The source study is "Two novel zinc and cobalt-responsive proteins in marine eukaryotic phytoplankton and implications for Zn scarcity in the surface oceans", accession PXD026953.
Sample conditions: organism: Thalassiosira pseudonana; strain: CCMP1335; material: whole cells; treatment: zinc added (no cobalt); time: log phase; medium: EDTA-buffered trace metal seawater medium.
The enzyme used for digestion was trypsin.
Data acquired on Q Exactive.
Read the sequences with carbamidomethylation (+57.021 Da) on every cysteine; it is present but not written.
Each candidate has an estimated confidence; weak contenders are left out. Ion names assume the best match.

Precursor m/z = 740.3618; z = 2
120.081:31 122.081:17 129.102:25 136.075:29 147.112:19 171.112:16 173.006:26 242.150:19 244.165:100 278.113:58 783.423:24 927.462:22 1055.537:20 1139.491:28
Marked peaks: 147.112 is y1, 244.165 is y2, 783.423 is y7, 1055.537 is y11, 278.113 is b3, 129.102 is y1-H2O, 120.081 is F immonium, 136.075 is Y immonium
Likeliest peptide: YGGFGAGSPEVVDPK
ID confidence: highly likely
PTMs: none
Backbone bonds with an ion: 5 of 14
Neutral mass: 1478.709 Da
Stretches of unproven order: Y1-G3, G5-S8, P9-D13